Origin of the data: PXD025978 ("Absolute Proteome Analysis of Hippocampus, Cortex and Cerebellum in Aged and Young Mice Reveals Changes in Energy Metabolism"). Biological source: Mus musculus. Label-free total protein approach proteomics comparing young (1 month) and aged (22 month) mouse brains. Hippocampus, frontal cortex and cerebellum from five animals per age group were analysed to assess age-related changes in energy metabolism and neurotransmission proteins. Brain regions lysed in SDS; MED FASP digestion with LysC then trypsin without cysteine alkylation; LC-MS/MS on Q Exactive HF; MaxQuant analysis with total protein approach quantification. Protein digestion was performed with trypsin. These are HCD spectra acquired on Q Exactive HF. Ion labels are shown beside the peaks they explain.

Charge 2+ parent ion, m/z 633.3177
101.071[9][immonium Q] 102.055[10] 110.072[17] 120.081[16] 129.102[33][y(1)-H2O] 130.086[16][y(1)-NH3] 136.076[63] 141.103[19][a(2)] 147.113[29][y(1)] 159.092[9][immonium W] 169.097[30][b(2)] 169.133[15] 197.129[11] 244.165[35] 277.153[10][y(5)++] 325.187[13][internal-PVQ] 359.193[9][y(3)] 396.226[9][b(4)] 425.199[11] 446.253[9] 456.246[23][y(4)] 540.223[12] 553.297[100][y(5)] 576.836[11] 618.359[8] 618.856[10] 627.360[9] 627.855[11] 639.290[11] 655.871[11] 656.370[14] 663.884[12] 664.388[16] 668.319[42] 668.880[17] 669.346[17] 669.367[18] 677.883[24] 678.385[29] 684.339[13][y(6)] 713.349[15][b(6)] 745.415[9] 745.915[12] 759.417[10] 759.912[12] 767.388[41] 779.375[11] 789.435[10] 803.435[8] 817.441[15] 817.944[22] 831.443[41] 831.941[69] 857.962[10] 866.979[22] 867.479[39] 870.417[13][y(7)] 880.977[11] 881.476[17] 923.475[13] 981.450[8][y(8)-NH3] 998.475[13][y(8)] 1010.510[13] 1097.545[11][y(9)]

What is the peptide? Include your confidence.
APVQWMPPPDK
Confidence: good, 90%
Lower-ranked matches: none in contention